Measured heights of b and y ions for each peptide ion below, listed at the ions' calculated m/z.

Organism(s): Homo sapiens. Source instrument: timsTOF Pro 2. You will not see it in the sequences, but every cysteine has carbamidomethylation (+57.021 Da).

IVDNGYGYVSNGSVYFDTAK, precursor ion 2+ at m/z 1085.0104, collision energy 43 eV
328.187 (509) b3
434.225 (196) y4
499.251 (558) b5
581.293 (490) y5
662.314 (999) b6
719.336 (362) b7
744.356 (970) y6
843.425 (98) y7
882.399 (715) b8
981.468 (196) b9
987.478 (421) y9
1101.521 (607) y10
1188.553 (431) y11
1287.622 (215) y12
1507.706 (441) y14

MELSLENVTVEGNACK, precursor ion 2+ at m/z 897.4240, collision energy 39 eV
261.090 (735) b2
307.143 (103) y2
374.174 (597) b3
461.206 (632) b4
492.223 (999) y4
549.245 (838) y5
678.288 (379) y6
703.333 (850) b6
777.356 (482) y7
817.376 (459) b7
878.404 (827) y8
916.444 (609) b8
977.472 (723) y9
1017.492 (379) b9
1091.515 (712) y10
1116.561 (632) b10
1220.558 (390) y11
1420.674 (781) y13

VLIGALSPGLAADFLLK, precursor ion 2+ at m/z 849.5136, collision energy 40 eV
326.244 (978) b3
454.302 (999) b5
520.349 (239) y4
567.386 (552) b6
654.419 (593) b7
706.413 (500) y6
808.493 (562) b9
921.577 (94) b10
947.556 (385) y9
1044.609 (708) y10
1131.641 (343) y11
1244.725 (552) y12
1315.762 (250) y13
1325.746 (229) b14
1372.783 (385) y14

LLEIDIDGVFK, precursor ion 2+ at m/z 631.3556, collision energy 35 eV
227.175 (917) b2
356.218 (547) b3
450.271 (671) y4
565.298 (944) y5
678.382 (329) y6
793.409 (342) y7
906.493 (630) y8
1035.536 (999) y9
1148.620 (848) y10

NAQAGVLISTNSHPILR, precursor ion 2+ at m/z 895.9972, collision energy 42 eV
314.146 (538) b3
385.183 (702) b4
442.204 (845) b5
498.340 (582) y4
541.273 (560) b6
635.399 (779) y5
654.357 (999) b7
767.441 (626) b8
836.474 (461) y7
854.473 (230) b9
937.521 (812) y8
1024.553 (648) y9
1137.637 (527) y10
1156.596 (560) b12
1250.722 (999) y11
1293.655 (351) b13
1349.790 (527) y12
1406.811 (582) y13
1477.849 (230) y14

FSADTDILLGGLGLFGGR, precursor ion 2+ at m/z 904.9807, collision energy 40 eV
289.162 (411) y3
421.172 (188) b4
436.230 (142) y4
522.219 (46) b5
549.314 (157) y5
606.336 (390) y6
637.246 (482) b6
719.420 (279) y7
750.330 (284) b7
776.441 (259) y8
833.463 (999) y9
863.415 (431) b8
946.547 (446) y10
976.499 (243) b9
1033.520 (101) b10
1059.631 (330) y11
1090.542 (213) b11
1203.626 (274) b12
1287.742 (56) y13
1373.731 (289) b14
1388.790 (188) y14

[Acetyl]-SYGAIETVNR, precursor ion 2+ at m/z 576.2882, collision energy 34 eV
293.113 (598) b2
350.135 (442) b3
421.172 (517) b4
489.278 (482) y4
618.321 (999) y5
731.405 (380) y6

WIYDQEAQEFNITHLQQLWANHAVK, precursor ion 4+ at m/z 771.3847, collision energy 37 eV
300.171 (731) b2
639.357 (835) y6
773.418 (999) y13++
825.437 (686) y7
835.362 (895) b6
906.399 (268) b7
1025.037 (895) y17++
1124.585 (581) y19++
1307.722 (522) y11

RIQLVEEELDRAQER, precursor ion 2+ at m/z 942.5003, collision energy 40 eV
659.358 (999) y5
868.489 (909) b7
887.469 (256) y7
1145.555 (500) y9
1225.642 (666) b10

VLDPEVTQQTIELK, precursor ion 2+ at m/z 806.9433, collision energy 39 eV
328.187 (999) b3
389.239 (225) y3
603.371 (598) y5
754.398 (362) b7
859.488 (715) y7
960.536 (764) y8
1285.700 (558) y11

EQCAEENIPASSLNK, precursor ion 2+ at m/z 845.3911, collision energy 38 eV
258.108 (372) b2
374.240 (359) y3
418.139 (464) b3
461.272 (444) y4
548.304 (418) y5
618.219 (457) b5
716.394 (999) y7
747.261 (261) b6
829.478 (163) y8
861.304 (385) b7
943.521 (131) y9
974.388 (340) b8
1071.441 (300) b9
1072.563 (366) y10
1201.606 (405) y11
1229.510 (170) b11
1272.643 (170) y12
1432.674 (248) y13

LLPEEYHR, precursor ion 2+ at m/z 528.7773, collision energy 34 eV
312.178 (664) y2
475.241 (435) y3
604.284 (469) y4
733.326 (977) y5
830.379 (999) y6

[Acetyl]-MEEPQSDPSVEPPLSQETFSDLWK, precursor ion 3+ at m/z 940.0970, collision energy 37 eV
303.101 (460) b2
432.144 (321) b3
446.276 (394) y3
529.196 (241) b4
577.280 (539) y9++
620.796 (394) y10++
648.335 (372) y5
657.255 (496) b5
744.287 (365) b6
774.391 (656) y13++
795.404 (299) y6
838.912 (751) y14++
859.314 (503) b7
896.451 (460) y7
980.489 (678) y17++
1025.494 (233) y8
1038.002 (547) y18++
1081.518 (642) y19++
1142.467 (160) b10
1153.552 (343) y9
1194.074 (999) y21++
1240.584 (561) y10
1258.595 (438) y22++
1271.510 (306) b11
1450.721 (438) y12
1547.774 (481) y13

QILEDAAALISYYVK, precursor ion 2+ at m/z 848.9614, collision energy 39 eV
355.234 (618) b3
659.340 (933) y5
741.378 (999) b7
885.508 (513) y7
1027.582 (552) y9
1038.583 (644) b10
1455.773 (131) y13